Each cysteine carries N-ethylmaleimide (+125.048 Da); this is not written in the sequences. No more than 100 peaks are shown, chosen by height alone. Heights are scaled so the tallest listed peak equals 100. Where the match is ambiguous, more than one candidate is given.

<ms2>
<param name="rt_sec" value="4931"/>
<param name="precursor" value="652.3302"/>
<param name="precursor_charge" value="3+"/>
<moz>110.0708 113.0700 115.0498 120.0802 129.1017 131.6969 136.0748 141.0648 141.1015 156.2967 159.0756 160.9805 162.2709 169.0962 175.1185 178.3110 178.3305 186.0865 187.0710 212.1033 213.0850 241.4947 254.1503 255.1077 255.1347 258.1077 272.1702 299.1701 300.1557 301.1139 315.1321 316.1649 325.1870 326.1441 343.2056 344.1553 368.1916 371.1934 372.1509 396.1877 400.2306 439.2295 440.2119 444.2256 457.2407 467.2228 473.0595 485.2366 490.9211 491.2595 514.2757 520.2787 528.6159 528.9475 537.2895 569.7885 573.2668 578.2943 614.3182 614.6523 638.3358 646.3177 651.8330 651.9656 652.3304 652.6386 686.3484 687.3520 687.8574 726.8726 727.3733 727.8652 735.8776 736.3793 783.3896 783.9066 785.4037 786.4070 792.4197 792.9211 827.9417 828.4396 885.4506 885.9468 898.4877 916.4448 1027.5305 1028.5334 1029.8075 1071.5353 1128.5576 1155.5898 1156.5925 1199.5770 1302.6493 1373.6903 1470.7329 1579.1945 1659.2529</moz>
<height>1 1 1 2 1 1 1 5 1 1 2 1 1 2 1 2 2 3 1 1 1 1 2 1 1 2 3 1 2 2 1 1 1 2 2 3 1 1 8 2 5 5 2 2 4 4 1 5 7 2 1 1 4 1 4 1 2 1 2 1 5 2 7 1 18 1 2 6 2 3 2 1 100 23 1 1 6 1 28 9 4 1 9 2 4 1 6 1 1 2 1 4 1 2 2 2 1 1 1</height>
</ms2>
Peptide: GGADALPAFQELFTHGAPR
Match confidence: high, 99%
PTMs: none
Elemental formula: C88H131N25O26
Calculated monoisotopic mass: 1953.9697 Da
Error: -0.5 ppm
Matched intensity: 83%
Cleavages seen: 17 of 18
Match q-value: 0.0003
Measured neutral mass: 1953.969 Da
Fragment assignments:
  110.0708 imm H
  115.0498 b2+
  120.0802 imm F
  141.1015 internal-PA-CO
  159.0756 internal-AD-CO
  169.0962 internal-PA
  175.1185 y1+
  186.0865 b3+
  187.0710 internal-AD
  258.1077 internal-QE
  272.1702 y2+
  300.1557 internal-DAL
  301.1139 b4+
  315.1321 internal-GADA
  316.1649 internal-PAF
  343.2056 y3+
  344.1553 a5+
  371.1934 internal-QEL
  372.1509 b5+
  400.2306 y4+
  444.2256 internal-PAFQ
  457.2407 a6+
  467.2228 b6-H2O+
  485.2366 b6+
  514.2757 y9++
  537.2895 y5+
  569.7885 y10-NH3++
  573.2668 internal-PAFQE
  578.2943 y10++
  614.3182 y17+++
  614.6523 y17+++ 13C
  638.3358 y6+
  646.3177 precursor-H2O+++
  652.3304 precursor+++
  686.3484 internal-PAFQEL
  687.3520 y12++
  687.8574 y12++ 13C
  726.8726 y13-H2O++
  727.3733 y13-H2O++ 13C
  735.8776 y13++
  736.3793 y13++ 13C
  783.9066 y14-NH3++
  785.4037 y7+
  786.4070 y7+ 13C
  792.4197 y14++
  792.9211 y14++ 13C
  827.9417 y15++
  828.4396 y15++ 13C
  885.4506 y16++
  885.9468 y16++ 13C
  898.4877 y8+
  1027.5305 y9+
  1028.5334 y9+ 13C
  1155.5898 y10+
  1156.5925 y10+ 13C
  1302.6493 y11+
  1373.6903 y12+
  1470.7329 y13+

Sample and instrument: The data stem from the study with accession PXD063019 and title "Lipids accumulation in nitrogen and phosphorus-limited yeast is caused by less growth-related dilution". The study covers Yarrowia lipolytica and Rhodotorula toruloides. The proteins had been digested by trypsin. Fragmentation method: HCD.